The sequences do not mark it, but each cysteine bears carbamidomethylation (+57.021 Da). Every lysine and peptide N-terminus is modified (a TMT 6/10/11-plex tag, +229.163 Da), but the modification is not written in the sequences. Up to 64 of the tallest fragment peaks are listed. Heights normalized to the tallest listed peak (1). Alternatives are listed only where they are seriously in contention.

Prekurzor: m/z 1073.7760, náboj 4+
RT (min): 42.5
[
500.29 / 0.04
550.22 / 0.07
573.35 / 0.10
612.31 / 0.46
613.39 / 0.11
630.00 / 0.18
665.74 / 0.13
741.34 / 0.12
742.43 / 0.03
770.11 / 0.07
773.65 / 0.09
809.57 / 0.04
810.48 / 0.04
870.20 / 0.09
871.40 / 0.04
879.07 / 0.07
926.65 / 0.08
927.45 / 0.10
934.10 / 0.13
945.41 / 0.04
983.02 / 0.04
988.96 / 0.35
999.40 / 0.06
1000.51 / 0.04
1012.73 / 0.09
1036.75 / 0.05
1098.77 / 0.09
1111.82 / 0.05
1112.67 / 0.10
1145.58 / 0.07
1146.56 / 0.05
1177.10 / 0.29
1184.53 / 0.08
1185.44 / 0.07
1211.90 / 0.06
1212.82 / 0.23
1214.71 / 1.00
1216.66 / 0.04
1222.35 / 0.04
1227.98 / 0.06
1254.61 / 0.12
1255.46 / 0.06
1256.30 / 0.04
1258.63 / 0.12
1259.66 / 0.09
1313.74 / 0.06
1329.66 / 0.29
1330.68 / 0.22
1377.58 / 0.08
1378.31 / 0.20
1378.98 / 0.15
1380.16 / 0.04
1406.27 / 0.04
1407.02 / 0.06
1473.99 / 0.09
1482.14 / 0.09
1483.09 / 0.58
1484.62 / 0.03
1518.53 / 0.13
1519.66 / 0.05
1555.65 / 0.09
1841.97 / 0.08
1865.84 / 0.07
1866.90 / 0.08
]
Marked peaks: 612.31: y6+, 988.96: y27+++, 1329.66: b12+, 1330.68: b12+ iso1, 630.00: b11++, 741.34: y7+, 1258.63: b11+, 613.39: y6+ iso1, 573.35: b10++, 927.45: b8-H2O+, 1482.14: y27++, 1259.66: b11+ iso1, 1866.90: y19+ iso1, 1377.58: b23++, 1184.53: y12+, 1841.97: a17+, 1865.84: y19+, 1145.58: b10+, 999.40: y9+, 1146.56: b10+ iso1, 1000.51: y9+ iso1, 945.41: b8+, 500.29: b3+, 1406.27: b24++, 742.43: y7+ iso1
Sequence: AAQSGEGDEALAPTQTLAEKPTEGPEAGGAEEEPPGGER
Probability: 0.90
Calculated monoisotopic mass: 4291.0770 Da | Precursor mass error: -0.5 ppm | Share of listed intensity explained: 39% | Bonds covered: 12 of 38 | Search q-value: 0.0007 | Protein match: STE20-like serine/threonine-protein kinase (Slk, O54988)

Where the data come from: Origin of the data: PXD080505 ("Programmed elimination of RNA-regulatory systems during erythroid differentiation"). Species in the dataset: Homo sapiens and Mus musculus. Experimental condition: material: sorted blood reticulocytes; method: TMT multiplexed, SPS-MS3 with FAIMS; fraction: BPRP fraction 04. The digestion used trypsin. Tandem mass spectra were obtained by CID. MS2 resolution: low (0.5 m/z tolerance).